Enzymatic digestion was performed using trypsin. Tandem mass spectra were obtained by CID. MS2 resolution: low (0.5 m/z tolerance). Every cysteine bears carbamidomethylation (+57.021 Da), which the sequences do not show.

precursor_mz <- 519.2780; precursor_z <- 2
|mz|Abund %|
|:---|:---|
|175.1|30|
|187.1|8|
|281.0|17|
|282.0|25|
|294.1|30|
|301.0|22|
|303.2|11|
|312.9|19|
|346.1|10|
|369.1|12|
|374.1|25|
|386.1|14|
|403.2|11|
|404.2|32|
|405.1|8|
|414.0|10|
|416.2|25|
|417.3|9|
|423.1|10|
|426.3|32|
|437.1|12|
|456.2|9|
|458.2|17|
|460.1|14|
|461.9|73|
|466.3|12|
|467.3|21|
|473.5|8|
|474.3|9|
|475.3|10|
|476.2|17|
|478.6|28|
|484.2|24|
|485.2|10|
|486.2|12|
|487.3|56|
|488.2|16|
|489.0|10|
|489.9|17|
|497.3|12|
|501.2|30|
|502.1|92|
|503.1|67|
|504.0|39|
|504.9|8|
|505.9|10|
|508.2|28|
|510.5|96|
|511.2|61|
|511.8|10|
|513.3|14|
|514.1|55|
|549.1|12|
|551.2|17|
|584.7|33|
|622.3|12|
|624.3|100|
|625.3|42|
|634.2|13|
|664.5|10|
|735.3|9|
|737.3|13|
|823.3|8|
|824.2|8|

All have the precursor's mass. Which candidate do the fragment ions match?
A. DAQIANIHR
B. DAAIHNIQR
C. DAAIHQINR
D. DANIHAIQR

Selected: D, DANIHAIQR.

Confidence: confident, 99%
Interpreted peaks:
m/z 175.1: y1
m/z 187.1: b2
m/z 301.0: b3
m/z 303.2: y2
m/z 312.9: y5^2
m/z 416.2: y3
m/z 417.3: y3 isotope
m/z 426.3: y7^2
m/z 461.9: y8^2
m/z 487.3: y4
m/z 488.2: y4 isotope
m/z 510.5: parent-H2O^2
m/z 511.2: parent-NH3^2
m/z 551.2: b5
m/z 622.3: b6
m/z 624.3: y5
m/z 625.3: y5 isotope
m/z 735.3: b7
m/z 737.3: y6